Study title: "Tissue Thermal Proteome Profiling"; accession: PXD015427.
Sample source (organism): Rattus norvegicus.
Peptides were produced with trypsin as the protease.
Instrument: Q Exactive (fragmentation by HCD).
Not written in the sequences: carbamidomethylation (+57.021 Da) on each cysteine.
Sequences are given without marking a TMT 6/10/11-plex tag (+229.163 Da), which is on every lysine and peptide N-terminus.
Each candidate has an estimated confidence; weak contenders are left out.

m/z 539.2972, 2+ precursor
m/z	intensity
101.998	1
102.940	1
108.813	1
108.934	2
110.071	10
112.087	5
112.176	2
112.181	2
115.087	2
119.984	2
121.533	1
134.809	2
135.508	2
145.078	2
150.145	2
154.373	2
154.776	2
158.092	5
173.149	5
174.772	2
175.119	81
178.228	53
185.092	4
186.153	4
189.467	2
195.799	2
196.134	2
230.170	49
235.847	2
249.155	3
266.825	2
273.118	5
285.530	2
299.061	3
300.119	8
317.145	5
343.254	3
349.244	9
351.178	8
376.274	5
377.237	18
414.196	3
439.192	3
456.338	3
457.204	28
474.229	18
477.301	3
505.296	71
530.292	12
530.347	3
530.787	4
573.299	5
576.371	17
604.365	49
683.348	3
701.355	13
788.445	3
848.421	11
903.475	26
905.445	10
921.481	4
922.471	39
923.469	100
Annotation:
- 175.119: y1
- 474.229: y4
- 573.299: y5
- 701.355: y6
- 351.178: y6++
- 377.237: b1
- 505.296: b2
- 604.365: b3
- 788.445: b5
- 903.475: b6
- 158.092: y1-NH3
- 273.118: y2-NH3
- 457.204: y4-NH3
- 683.348: y6-H2O
- 349.244: a1
- 477.301: a2
- 576.371: a3
- 530.292: p-H2O++
- 530.787: p-NH3++
- 185.092: int(PS)
- 300.119: int(PSD)
- 112.087: imm R-NH3
- 230.170: intact tag
Match: FQVPSDR
Reliability: 0.90
Elemental formula: C45[13C]4H77N12[15N]O14
Monoisotopic mass: 1076.5817 Da
Intensity explained: 59%
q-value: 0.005
Protein: Centrosomal protein of 72 kDa (Cep72, D3ZVQ1)
Position in protein: 340-346